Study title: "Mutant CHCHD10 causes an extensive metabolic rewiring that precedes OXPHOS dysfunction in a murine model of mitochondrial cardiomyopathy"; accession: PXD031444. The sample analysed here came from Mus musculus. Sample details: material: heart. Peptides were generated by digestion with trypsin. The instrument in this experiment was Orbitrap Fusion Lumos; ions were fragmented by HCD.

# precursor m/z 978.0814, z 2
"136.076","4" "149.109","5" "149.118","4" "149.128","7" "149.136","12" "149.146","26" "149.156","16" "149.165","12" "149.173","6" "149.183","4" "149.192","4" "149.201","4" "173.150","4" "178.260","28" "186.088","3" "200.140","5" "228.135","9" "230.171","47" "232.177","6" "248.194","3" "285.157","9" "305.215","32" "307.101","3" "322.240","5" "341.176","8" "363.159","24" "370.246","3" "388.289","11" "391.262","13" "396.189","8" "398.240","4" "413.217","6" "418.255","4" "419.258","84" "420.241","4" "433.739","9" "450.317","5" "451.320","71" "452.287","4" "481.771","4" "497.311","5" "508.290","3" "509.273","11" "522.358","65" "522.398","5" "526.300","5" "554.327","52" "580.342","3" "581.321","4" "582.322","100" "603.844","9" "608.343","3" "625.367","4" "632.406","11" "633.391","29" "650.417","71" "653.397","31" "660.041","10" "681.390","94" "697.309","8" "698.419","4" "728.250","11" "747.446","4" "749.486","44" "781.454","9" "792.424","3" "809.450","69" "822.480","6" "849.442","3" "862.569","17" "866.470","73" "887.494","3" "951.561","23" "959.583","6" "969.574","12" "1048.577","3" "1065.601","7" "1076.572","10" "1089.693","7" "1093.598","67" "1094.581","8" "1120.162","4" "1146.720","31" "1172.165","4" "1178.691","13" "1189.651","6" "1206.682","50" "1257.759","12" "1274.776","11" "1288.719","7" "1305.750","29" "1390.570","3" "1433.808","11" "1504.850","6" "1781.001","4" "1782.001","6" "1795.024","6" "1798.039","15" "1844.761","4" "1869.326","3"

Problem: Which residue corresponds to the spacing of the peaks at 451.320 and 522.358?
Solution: They sit 71.038 apart, and that matches alanine (A) (residue mass 71.037).

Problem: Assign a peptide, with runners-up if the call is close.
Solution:
1) (tmtpro)-NYVQGINLVQAK(tmtpro) (0.99)

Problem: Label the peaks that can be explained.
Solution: 451.320 [y1+] | 522.358 [y2+] | 650.417 [y3+] | 749.486 [y4+] | 862.569 [y5+] | 1089.693 [y7+] | 1146.720 [y8+] | 1274.776 [y9+] | 419.258 [b1+] | 582.322 [b2+] | 681.390 [b3+] | 809.450 [b4+] | 866.470 [b5+] | 1093.598 [b7+] | 1206.682 [b8+] | 1305.750 [b9+] | 1433.808 [b10+] | 1504.850 [b11+] | 632.406 [y3-H2O+] | 633.391 [y3-NH3+] | 959.583 [y6-NH3+] | 1257.759 [y9-NH3+] | 792.424 [b4-NH3+] | 849.442 [b5-NH3+] | 1076.572 [b7-NH3+] | 1189.651 [b8-NH3+] | 1288.719 [b9-NH3+] | 391.262 [a1+] | 554.327 [a2+] | 653.397 [a3+] | 781.454 [a4+] | 1065.601 [a7+] | 1178.691 [a8+] | 969.574 [parent-NH3++] | 186.088 [internal QG] | 200.140 [internal VQ-CO] | 228.135 [internal VQ] | 285.157 [internal VQG] | 398.240 [internal VQGI] | 413.217 [internal QGIN] | 136.076 [imm Y] | 305.215 [whole tag]

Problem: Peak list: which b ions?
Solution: b1, b2, b3, b4, b5, b7, b8, b9, b10 and b11.

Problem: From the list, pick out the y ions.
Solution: y1, y2, y3, y4, y5, y7, y8 and y9.

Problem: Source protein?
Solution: Large ribosomal subunit protein bL12m (Mrpl12, Q9DB15), residues 154 to 165.

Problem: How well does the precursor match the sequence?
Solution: That is an error of -0.7 ppm, since the calculated m/z is 978.0821.